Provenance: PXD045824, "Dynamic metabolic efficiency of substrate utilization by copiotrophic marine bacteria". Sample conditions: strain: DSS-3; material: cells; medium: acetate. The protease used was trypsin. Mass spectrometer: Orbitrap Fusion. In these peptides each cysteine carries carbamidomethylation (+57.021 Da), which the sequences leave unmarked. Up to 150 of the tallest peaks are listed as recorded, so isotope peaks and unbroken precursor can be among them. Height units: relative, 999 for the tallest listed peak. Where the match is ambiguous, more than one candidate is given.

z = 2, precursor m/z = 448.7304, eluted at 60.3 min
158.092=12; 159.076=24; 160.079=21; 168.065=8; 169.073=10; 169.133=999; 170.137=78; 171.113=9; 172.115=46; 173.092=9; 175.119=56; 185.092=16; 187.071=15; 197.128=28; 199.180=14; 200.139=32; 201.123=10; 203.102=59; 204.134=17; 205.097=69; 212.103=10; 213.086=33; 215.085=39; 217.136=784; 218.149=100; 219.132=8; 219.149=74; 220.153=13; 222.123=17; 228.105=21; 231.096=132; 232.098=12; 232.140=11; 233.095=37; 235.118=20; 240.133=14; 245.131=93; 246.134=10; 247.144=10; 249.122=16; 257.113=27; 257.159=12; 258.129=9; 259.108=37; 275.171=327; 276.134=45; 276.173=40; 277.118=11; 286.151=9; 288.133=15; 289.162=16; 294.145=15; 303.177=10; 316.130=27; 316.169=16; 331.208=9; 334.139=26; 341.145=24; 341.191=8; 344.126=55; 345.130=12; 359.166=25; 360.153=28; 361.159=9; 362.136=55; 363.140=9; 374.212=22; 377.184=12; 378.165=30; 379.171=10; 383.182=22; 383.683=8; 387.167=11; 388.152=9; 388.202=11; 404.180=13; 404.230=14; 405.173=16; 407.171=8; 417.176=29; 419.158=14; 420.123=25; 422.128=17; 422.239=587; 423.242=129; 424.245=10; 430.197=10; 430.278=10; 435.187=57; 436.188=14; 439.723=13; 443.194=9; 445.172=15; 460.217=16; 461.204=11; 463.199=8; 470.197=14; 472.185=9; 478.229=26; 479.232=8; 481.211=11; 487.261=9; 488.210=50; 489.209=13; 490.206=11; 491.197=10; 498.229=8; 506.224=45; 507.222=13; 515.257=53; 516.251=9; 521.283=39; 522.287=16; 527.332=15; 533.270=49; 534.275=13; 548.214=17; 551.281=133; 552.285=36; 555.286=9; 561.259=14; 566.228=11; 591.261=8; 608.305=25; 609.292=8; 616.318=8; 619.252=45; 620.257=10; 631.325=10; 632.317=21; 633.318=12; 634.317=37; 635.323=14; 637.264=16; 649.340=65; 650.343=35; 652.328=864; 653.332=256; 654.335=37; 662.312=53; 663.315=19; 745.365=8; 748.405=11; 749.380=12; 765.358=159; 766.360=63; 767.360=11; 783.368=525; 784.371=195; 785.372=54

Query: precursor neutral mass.
895.446 Da = 2 × (m/z − 1.00728).

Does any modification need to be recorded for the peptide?
No.

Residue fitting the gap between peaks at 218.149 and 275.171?
Measured gap 57.022 versus residue mass 57.021: a match to glycine (G).

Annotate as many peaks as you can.
m/z 218.149: y(2)
m/z 275.171: y(3)
m/z 422.239: y(4)
m/z 551.281: y(5)
m/z 652.328: y(6)
m/z 783.368: y(7)
m/z 245.131: b(2)
m/z 200.139: y(2)-H2O
m/z 201.123: y(2)-NH3
m/z 257.159: y(3)-H2O
m/z 404.230: y(4)-H2O
m/z 533.270: y(5)-H2O
m/z 634.317: y(6)-H2O
m/z 765.358: y(7)-H2O
m/z 383.182: y(7)-H2O²⁺
m/z 217.136: a(2)
m/z 439.723: precursor-H2O²⁺
m/z 203.102: int(TE-CO)
m/z 205.097: int(FG)
m/z 213.086: int(TE-H2O)
m/z 215.085: int(MT-H2O)
m/z 231.096: int(TE)
m/z 233.095: int(MT)
m/z 249.122: int(EF-CO)
m/z 259.108: int(EF-H2O)
m/z 276.134: int(FGA)
m/z 277.118: int(EF)
m/z 316.130: int(EFG-H2O)
m/z 334.139: int(EFG)
m/z 344.126: int(MTE-H2O)
m/z 360.153: int(TEF-H2O)
m/z 362.136: int(MTE)
m/z 378.165: int(TEF)
m/z 405.173: int(EFGA)
m/z 435.187: int(TEFG)
m/z 232.098: int(TE) iso1
m/z 246.134: b(2) iso1
m/z 276.173: y(3) iso1
m/z 345.130: int(MTE-H2O) iso1
m/z 361.159: int(TEF-H2O) iso1
m/z 363.140: int(MTE) iso1
m/z 379.171: int(TEF) iso1
m/z 383.683: y(7)-H2O²⁺ iso1
m/z 423.242: y(4) iso1
m/z 424.245: y(4) iso2
m/z 436.188: int(TEFG) iso1
m/z 534.275: y(5)-H2O iso1
m/z 552.285: y(5) iso1
m/z 635.323: y(6)-H2O iso1
m/z 653.332: y(6) iso1
m/z 654.335: y(6) iso2
m/z 766.360: y(7)-H2O iso1
m/z 767.360: y(7)-H2O iso2
m/z 784.371: y(7) iso1
m/z 785.372: y(7) iso2

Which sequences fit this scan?
IMTEFGAK
Est. probability: 99%
Probably mixed in: FVQFAQR/2 at m/z 448.24, with y(1) 175.119, b(2) 247.144, y(2) 303.177, y(3) 374.212, y(4) 521.283, y(5) 649.340, y(6) 748.405